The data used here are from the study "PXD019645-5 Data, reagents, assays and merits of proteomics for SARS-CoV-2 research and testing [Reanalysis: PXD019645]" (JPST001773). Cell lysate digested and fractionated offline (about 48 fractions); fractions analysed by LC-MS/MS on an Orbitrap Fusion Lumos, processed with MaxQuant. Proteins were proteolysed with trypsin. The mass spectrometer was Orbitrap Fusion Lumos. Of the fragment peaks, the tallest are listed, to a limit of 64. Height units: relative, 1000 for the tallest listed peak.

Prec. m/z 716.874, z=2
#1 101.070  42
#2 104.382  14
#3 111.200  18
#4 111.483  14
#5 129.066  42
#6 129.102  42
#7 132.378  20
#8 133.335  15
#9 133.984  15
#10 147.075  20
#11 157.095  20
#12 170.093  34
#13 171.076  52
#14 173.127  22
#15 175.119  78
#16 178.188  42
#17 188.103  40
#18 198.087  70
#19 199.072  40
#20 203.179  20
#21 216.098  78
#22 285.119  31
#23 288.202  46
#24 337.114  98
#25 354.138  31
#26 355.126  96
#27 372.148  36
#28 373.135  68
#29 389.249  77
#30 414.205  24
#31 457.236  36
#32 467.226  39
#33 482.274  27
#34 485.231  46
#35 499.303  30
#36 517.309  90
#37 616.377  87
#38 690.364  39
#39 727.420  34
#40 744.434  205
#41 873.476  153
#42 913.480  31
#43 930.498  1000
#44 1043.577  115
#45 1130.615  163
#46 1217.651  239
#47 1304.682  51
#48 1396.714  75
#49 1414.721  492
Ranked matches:
#1 QSSSLGEQVQTLR, 0.99
Neutral mass: 1431.733 Da; Stretches of unproven order: none
Interpreted peaks:
#1 101.070  42 "a1"
#2 104.382  14 "n/a"
#3 111.200  18 "n/a"
#4 111.483  14 "n/a"
#5 129.066  42 "n/a"
#6 129.102  42 "n/a"
#7 132.378  20 "n/a"
#8 133.335  15 "n/a"
#9 133.984  15 "n/a"
#10 147.075  20 "n/a"
#11 157.095  20 "n/a"
#12 170.093  34 "n/a"
#13 171.076  52 "n/a"
#14 173.127  22 "n/a"
#15 175.119  78 "y1"
#16 178.188  42 "n/a"
#17 188.103  40 "a2"
#18 198.087  70 "b2-H2O"
#19 199.072  40 "b2-NH3"
#20 203.179  20 "n/a"
#21 216.098  78 "b2"
#22 285.119  31 "b3-H2O"
#23 288.202  46 "y2"
#24 337.114  98 "n/a"
#25 354.138  31 "n/a"
#26 355.126  96 "n/a"
#27 372.148  36 "b4-H2O"
#28 373.135  68 "b4-NH3"
#29 389.249  77 "y3"
#30 414.205  24 "n/a"
#31 457.236  36 "y8-NH3²⁺"
#32 467.226  39 "n/a"
#33 482.274  27 "n/a"
#34 485.231  46 "b5-H2O"
#35 499.303  30 "y4-H2O"
#36 517.309  90 "y4"
#37 616.377  87 "y5"
#38 690.364  39 "n/a"
#39 727.420  34 "n/a"
#40 744.434  205 "y6"
#41 873.476  153 "y7"
#42 913.480  31 "y8-NH3"
#43 930.498  1000 "y8"
#44 1043.577  115 "y9"
#45 1130.615  163 "y10"
#46 1217.651  239 "y11"
#47 1304.682  51 "y12"
#48 1396.714  75 "n/a"
#49 1414.721  492 "n/a"